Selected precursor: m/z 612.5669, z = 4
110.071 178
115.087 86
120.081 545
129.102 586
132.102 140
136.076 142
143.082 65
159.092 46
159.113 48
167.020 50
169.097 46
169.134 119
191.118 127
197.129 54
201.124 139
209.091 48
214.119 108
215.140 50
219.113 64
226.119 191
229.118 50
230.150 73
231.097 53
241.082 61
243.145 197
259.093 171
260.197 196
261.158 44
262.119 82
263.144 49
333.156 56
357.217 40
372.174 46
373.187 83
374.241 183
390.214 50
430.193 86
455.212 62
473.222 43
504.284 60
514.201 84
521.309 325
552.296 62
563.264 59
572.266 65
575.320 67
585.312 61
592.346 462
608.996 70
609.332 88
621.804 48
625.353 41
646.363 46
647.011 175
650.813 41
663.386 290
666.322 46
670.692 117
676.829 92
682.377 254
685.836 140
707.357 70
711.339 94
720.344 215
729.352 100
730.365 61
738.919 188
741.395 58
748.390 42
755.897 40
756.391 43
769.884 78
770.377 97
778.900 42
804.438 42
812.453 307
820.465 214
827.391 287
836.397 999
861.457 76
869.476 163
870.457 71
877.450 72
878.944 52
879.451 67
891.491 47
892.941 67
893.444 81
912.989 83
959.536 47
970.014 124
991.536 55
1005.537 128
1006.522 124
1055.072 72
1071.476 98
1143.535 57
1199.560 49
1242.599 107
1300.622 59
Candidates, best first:
  EEITKFEEHVQSVDIAAFNKI | 99%
Mods: none | Chemical formula: C110H171N27O36 | Monoisotopic mass: 2446.2380 Da | Error: +0.2 ppm | Intensity explained: 57% | Bonds covered: 16 of 20 | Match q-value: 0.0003 | Taxon: Homo sapiens | Order not fixed by the main ion series: K5-F6, E7-H9
Peaks accounted for: 132.102 (y1); 260.197 (y2); 374.241 (y3); 521.309 (y4); 261.158 (y4++); 592.346 (y5); 663.386 (y6); 891.491 (y8); 259.093 (b2); 372.174 (b3); 473.222 (b4); 748.390 (b6); 1143.535 (b9); 572.266 (b9++); 1242.599 (b10); 621.804 (b10++); 685.836 (b11++); 729.352 (b12++); 836.397 (b14++); 892.941 (b15++); 357.217 (y3-NH3); 504.284 (y4-NH3); 575.320 (y5-NH3); 646.363 (y6-NH3); 241.082 (b2-H2O); 455.212 (b4-H2O); 563.264 (b9-H2O++); 676.829 (b11-H2O++); 720.344 (b12-H2O++); 769.884 (b13-H2O++); 770.377 (b13-NH3++); 827.391 (b14-H2O++); 231.097 (a2); 115.087 (int. AA-CO); 143.082 (int. AA); 191.118 (int. AF-CO); 197.129 (int. IT-H2O); 201.124 (int. DI-CO); 215.140 (int. IT); 219.113 (int. AF); 229.118 (int. DI); 230.150 (int. TK); 243.145 (int. NK); 262.119 (int. FN); 333.156 (int. AFN); 390.214 (int. FNK); 430.193 (int. QSVD); 110.071 (immonium H); 120.081 (immonium F); 893.444 (b15++ M+1)

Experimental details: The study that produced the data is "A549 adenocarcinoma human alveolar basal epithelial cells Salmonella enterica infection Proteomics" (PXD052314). The study's record names Escherichia coli and Homo sapiens. Experimental condition: strain: A549; material: cells. These peptides were analyzed without prior protease digestion. Measured on Orbitrap Exploris 480 (HCD).